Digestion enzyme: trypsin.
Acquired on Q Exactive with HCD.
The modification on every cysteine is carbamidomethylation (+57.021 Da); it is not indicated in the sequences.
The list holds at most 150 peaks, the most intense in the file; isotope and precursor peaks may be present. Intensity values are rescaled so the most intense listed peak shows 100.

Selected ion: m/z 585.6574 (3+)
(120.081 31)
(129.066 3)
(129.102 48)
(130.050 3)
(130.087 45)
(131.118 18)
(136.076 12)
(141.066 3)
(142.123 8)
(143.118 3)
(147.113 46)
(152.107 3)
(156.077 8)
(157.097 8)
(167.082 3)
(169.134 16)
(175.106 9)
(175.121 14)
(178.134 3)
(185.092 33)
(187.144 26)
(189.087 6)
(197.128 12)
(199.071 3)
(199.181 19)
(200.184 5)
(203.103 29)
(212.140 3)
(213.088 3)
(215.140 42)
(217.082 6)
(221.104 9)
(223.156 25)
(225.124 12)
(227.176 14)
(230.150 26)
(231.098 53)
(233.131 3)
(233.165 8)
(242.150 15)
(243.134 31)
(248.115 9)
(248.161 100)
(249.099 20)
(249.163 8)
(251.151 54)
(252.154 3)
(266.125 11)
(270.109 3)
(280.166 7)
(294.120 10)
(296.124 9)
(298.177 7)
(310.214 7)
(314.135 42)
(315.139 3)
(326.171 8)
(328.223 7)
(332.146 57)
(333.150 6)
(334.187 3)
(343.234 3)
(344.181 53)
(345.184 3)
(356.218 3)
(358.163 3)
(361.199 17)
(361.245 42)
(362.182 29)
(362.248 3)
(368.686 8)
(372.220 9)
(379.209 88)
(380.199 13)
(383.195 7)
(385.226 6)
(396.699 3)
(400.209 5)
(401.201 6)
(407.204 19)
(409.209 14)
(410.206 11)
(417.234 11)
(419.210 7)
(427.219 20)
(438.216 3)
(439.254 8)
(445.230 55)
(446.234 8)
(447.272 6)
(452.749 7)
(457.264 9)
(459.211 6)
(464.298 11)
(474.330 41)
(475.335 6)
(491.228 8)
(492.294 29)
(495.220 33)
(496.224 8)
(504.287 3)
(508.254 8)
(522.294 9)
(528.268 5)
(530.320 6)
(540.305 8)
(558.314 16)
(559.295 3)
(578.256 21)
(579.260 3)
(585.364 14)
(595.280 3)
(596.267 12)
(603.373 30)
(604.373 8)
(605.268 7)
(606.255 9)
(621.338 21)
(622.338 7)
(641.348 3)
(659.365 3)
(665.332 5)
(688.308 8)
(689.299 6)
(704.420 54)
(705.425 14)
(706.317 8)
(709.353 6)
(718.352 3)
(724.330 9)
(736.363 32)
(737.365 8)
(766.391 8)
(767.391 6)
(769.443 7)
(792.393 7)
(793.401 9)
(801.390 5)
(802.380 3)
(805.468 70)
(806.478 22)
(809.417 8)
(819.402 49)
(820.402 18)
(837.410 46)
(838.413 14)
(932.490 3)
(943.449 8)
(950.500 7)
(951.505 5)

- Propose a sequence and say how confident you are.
  1. LQHLEDTLTTELITK: high, 99%

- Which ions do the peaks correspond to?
  y2 248.16
b3 379.21
y7 805.47
internal-TTE 332.15
internal-LTTE 445.23
y6 704.42
internal-HL 251.15
internal-TEL 344.18
internal-TE 231.10
b7-H2O 819.40
y1-H2O 129.10
b7 837.41
y1 147.11
y1-NH3 130.09
internal-TTE-H2O 314.14
y3 361.25
internal-TL 215.14
y4 474.33
internal-HLED 495.22
internal-TT-H2O 185.09
b6 736.36
internal-LE 243.13
y5 603.37
b4 492.29
b3-NH3 362.18
internal-TT 203.10
internal-TL-CO 187.14
y2-H2O 230.15
internal-HL-CO 223.16
y7 13C 806.48
b5 621.34
internal-LI-CO 199.18
b7-H2O 13C 820.40
b3-H2O 361.20
b2 242.15
b7 13C 838.41
internal-LI 227.18
y6 13C 705.43
internal-TL-H2O 197.13
b2-NH3 225.12
internal-QH 266.13
b7-H2O 2+ 410.21
a4 464.30
internal-TLTT 417.23
internal-TELI 457.26
y5 13C 604.37
internal-HLED 13C 496.22
b6 13C 737.37
a7 809.42
b6 2+ 368.69
internal-LTTE 13C 446.23
internal-TEL-H2O 326.17
internal-QHLE 508.25
y2 13C 249.16
internal-LIT 328.22
b7 2+ 419.21
b8 950.50
internal-LIT-H2O 310.21
b5 13C 622.34
internal-DT 217.08
internal-TTE 13C 333.15
internal-DT-CO 189.09
internal-LEDT 459.21
y4 13C 475.34
b8 13C 951.51
internal-LI-CO 13C 200.18
b8-H2O 932.49
internal-DT-H2O 199.07
internal-TTE-H2O 13C 315.14
internal-TEL 13C 345.18
internal-LED 358.16
y3 13C 362.25
internal-HL 13C 252.15
internal-TE-H2O 213.09
b6-H2O 718.35
internal-ELI 356.22
y3-H2O 343.23